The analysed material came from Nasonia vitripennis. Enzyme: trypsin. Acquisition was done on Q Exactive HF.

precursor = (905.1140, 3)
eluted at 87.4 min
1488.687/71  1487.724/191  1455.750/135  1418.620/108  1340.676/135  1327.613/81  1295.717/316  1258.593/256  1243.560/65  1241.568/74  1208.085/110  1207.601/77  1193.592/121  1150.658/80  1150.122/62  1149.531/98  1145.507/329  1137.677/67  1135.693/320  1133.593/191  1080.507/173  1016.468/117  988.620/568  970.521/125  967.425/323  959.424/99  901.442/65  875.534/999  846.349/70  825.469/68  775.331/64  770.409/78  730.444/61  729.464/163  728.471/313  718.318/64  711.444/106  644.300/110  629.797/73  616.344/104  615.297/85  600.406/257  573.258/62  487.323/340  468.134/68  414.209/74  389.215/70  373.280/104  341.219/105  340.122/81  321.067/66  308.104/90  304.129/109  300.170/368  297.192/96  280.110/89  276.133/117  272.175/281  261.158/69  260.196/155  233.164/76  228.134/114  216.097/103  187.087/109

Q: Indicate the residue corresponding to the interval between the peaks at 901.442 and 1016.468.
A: The gap is 115.026, which matches aspartate (D), residue mass 115.027.

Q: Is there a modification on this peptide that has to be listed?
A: Yes, the following: carbamidomethylation on C11 and carbamidomethylation on C12.

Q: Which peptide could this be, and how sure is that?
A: {"LWNTEKEDELC[Carbamidomethyl]C[Carbamidomethyl]FLFQINLLK": "confident"}

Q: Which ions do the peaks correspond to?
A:
* 216.097 = int. NT
* 228.134 = int. IN
* 233.164 = int. FL-CO
* 260.196 = y2
* 261.158 = int. FL
* 272.175 = a2
* 276.133 = int. FQ
* 280.110 = int. C[Carbamidomethyl]F-CO
* 300.170 = b2
* 308.104 = int. C[Carbamidomethyl]F
* 321.067 = int. C[Carbamidomethyl]C[Carbamidomethyl]
* 341.219 = int. INL
* 373.280 = y3
* 389.215 = int. LFQ
* 414.209 = b3
* 468.134 = int. C[Carbamidomethyl]C[Carbamidomethyl]F
* 487.323 = y4
* 573.258 = b9 2+
* 600.406 = y5
* 629.797 = b10 2+
* 644.300 = b5
* 711.444 = y6-NH3
* 728.471 = y6
* 875.534 = y7
* 901.442 = b7
* 988.620 = y8
* 1016.468 = b8
* 1135.693 = y9
* 1145.507 = b9
* 1207.601 = y19 2+
* 1241.568 = b10-NH3
* 1258.593 = b10
* 1295.717 = y10
* 1418.620 = b11
* 1455.750 = y11

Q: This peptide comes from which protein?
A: MD-2-related lipid-recognition domain-containing protein (A0A7M7TA07), residues 141 to 161.

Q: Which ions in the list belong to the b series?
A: b2, b3, b5, b7, b8, b9, b10 and b11.

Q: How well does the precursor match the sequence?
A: Since the calculated m/z is 905.1170, the error works out to -3.3 ppm.

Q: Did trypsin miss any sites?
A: The chain stayed uncut after K6, which makes 1.